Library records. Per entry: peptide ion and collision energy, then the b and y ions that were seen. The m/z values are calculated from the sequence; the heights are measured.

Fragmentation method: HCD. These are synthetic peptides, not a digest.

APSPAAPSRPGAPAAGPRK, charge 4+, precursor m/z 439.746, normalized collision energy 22
147.113	36	y1
169.097	185	b2
229.148	27	y4(2+)
256.129	180	b3
348.711	61	y7(2+)
400.267	28	y3
418.225	50	b9(2+)
421.242	144	y13(3+)
424.219	50	b5
444.921	96	y14(3+)
457.288	55	y4
461.267	31	y10(2+)
468.600	77	y15(3+)
495.256	41	b6
495.262	41	b11(2+)
500.951	999	y16(3+)
528.325	53	y5
529.962	580	y17(3+)
530.780	105	b12(2+)
562.313	61	y18(3+)
599.362	32	y6
614.825	63	b14(2+)
631.360	409	y13(2+)
666.878	137	y14(2+)
702.397	140	y15(2+)
750.923	32	y16(2+)
805.432	26	b18(2+)

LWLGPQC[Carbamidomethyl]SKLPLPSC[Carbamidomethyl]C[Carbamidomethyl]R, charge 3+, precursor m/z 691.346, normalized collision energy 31
175.119	62	y1
300.171	787	b2
340.136	181	y5(2+)
413.255	59	b3
445.205	55	y7(2+)
470.276	28	b4
495.180	23	y3
501.747	21	y8(2+)
582.212	68	y4
679.265	818	y5
689.325	50	y11(2+)
753.355	96	y12(2+)
792.349	75	y6
801.881	311	y13(2+)
830.392	892	y14(2+)
886.934	978	y15(2+)
889.402	999	y7
979.974	87	y16(2+)
1002.486	212	y8
1070.545	41	b9
1130.581	52	y9
1183.629	56	b10
1217.613	69	y10
1377.644	62	y11

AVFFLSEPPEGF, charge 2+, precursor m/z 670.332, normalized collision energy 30
166.086	228	y1
171.113	63	b2
223.108	185	y2
318.181	176	b3
352.150	10	y3
449.203	132	y4
465.250	82	b4
546.256	999	y5
578.334	51	b5
665.366	18	b6
675.298	15	y6
762.330	14	y7
794.408	19	b7
875.415	7	y8
1022.483	9	y9

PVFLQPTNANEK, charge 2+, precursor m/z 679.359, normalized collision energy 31
147.113	84	y1
197.128	502	b2
276.155	20	y2
344.197	557	b3
387.193	12	y7(2+)
390.198	69	y3
457.281	178	b4
461.235	43	y4
575.278	46	y5
581.299	19	y10(2+)
585.340	144	b5
676.326	52	y6
773.379	999	y7
901.437	134	y8
968.520	60	b9
1014.521	185	y9
1161.590	276	y10
1260.658	33	y11

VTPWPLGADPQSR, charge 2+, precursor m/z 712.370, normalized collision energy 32
175.119	17	y1
201.123	51	b2
262.151	6	y2
298.176	17	b3
390.210	2	y3
422.220	8	y8(2+)
470.746	299	y9(2+)
484.255	20	b4
487.262	595	y4
563.786	86	y10(2+)
602.289	29	y5
612.312	70	y11(2+)
662.836	31	y12(2+)
673.326	27	y6
730.348	192	y7
843.432	82	y8
940.485	999	y9
1126.564	38	y10
1223.617	75	y11

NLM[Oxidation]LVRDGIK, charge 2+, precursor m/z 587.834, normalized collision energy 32
147.113	426	y1
228.134	284	b2
260.197	39	y2
317.218	319	y3
344.211	4	y6(2+)
375.170	205	b3
400.753	12	y7(2+)
429.729	7	b7(2+)
432.245	51	y4
458.239	35	b8(2+)
474.271	208	y8(2+)
488.254	39	b4
530.813	201	y9(2+)
588.346	999	y5
687.415	222	y6
743.423	21	b6
800.499	381	y7
858.450	123	b7
915.472	132	b8
947.534	306	y8
1028.556	130	b9
1060.618	4	y9

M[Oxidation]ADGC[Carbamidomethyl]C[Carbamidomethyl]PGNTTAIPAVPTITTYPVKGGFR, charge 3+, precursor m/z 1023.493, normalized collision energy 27
175.119	26	y1
219.080	54	b2
334.107	52	b3
391.128	30	b4
436.230	22	y4
512.782	15	y9(2+)
551.159	71	b5
563.306	64	y10(2+)
619.848	40	y11(2+)
670.372	21	y12(2+)
711.190	150	b6
718.898	999	y13(2+)
760.446	223	y7
768.433	89	y14(2+)
852.478	679	y16(2+)
909.020	60	y17(2+)
923.510	101	y8
944.538	48	y18(2+)
979.307	45	b9
995.062	69	y19(2+)
1045.586	60	y20(2+)
1080.354	31	b10
1125.605	188	y10
1179.644	261	y23(2+)
1238.689	42	y11
1252.439	109	b12
1259.660	60	y24(2+)
1339.737	47	y12
1365.523	195	b13
1368.186	25	y26(2+)
1436.790	554	y13
1535.858	28	y14
1632.682	54	b16
1703.948	176	y16

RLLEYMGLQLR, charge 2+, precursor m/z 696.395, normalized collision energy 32
175.119	999	y1
270.192	70	b2
288.203	103	y2
383.277	41	b3
432.226	125	b7(2+)
488.768	43	b8(2+)
512.319	292	b4
552.797	43	b9(2+)
586.367	139	y5
675.382	242	b5
717.408	155	y6
806.423	173	b6
863.444	422	b7
880.471	461	y7
976.528	409	b8
1009.514	172	y8
1104.587	510	b9
1122.598	307	y9
1217.671	308	b10
1235.682	494	y10

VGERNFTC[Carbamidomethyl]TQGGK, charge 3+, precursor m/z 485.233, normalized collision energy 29
147.113	41	y1
157.097	35	b2
195.111	7	y4(2+)
204.134	19	y2
245.635	7	y5(2+)
261.156	78	y3
325.650	33	y6(2+)
352.180	16	b6(2+)
376.174	16	y7(2+)
389.214	68	y4
402.704	47	b7(2+)
449.708	9	y8(2+)
482.719	11	b8(2+)
490.262	135	y5
533.243	9	b9(2+)
556.284	38	b5
584.780	30	y10(2+)
597.272	8	b10(2+)
649.301	149	y11(2+)
650.293	296	y6
677.812	999	y12(2+)
703.352	57	b6
751.340	74	y7
804.400	36	b7

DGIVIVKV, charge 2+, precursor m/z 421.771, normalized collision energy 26
118.086	42	y1
173.056	75	b2
246.181	450	y2
279.205	54	y5(2+)
286.140	433	b3
335.747	34	y6(2+)
345.250	244	y3
385.208	146	b4
458.334	422	y4
498.292	70	b5
557.402	999	y5
597.361	23	b6
670.486	42	y6
727.508	12	y7

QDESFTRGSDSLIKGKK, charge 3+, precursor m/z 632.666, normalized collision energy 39
147.113	999	y1
244.093	147	b2
275.208	578	y2
332.229	935	y3
387.266	76	y7(2+)
460.324	712	y4
573.408	307	y5
645.380	123	y12(2+)
718.915	206	y13(2+)
762.431	183	y14(2+)
826.952	147	y15(2+)
884.465	141	y16(2+)

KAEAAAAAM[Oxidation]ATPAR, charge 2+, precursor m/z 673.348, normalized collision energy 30
175.119	137	y1
200.139	338	b2
329.182	300	b3
343.209	445	y3
400.219	400	b4
444.257	195	y4
471.256	506	b5
515.294	253	y5
542.293	465	b6
613.330	410	b7
662.329	237	y6
684.367	179	b8
733.366	634	y7
804.403	858	y8
831.403	30	b9
875.440	999	y9
902.440	62	b10
946.477	801	y10
1003.488	159	b11
1017.515	541	y11
1146.557	697	y12
1171.578	39	b13
1217.594	595	y13

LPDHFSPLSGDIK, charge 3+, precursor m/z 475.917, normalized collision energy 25
147.113	56	y1
211.144	34	b2
232.119	2	b4(2+)
260.142	32	y5(2+)
260.197	286	y2
305.653	32	b5(2+)
326.171	10	b3
349.169	121	b6(2+)
365.211	286	y7(2+)
375.224	3	y3
397.695	193	b7(2+)
408.727	22	y8(2+)
432.245	64	y4
454.237	34	b8(2+)
463.230	52	b4
482.261	2	y9(2+)
497.753	25	b9(2+)
519.277	504	y5
526.264	3	b10(2+)
550.790	120	y10(2+)
583.777	53	b11(2+)
608.304	91	y11(2+)
610.298	30	b5
632.361	124	y6
656.830	999	y12(2+)
697.330	215	b6
729.414	270	y7
794.383	47	b7
816.446	80	y8
907.467	43	b8
963.515	48	y9
1100.573	8	y10
1166.548	19	b11